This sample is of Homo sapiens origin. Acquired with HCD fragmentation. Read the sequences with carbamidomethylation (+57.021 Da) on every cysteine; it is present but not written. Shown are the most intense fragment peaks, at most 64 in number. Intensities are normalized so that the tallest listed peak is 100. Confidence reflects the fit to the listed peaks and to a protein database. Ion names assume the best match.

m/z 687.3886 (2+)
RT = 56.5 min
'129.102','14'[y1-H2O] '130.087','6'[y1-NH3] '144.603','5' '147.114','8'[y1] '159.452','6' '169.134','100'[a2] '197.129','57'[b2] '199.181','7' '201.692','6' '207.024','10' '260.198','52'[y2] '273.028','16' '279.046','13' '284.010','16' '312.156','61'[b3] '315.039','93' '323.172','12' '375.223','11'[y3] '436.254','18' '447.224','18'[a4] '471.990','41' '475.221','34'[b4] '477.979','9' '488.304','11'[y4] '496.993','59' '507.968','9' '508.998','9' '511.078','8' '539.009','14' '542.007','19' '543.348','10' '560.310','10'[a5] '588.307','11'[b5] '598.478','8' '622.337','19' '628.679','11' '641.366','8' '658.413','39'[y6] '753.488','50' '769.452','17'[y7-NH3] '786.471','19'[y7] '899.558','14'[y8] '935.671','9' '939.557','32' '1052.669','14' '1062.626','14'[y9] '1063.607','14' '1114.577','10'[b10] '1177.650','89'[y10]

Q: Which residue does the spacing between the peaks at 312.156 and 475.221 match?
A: The gap equals 163.065 and corresponds to tyrosine (Y), which has a residue mass of 163.063.

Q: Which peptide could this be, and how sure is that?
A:
- PVDYIQGLLDLK, probability 0.99

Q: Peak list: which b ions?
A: b2, b3, b4, b5 and b10.

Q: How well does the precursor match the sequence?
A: The mass error is +1.8 ppm, as the calculated m/z is 687.3874.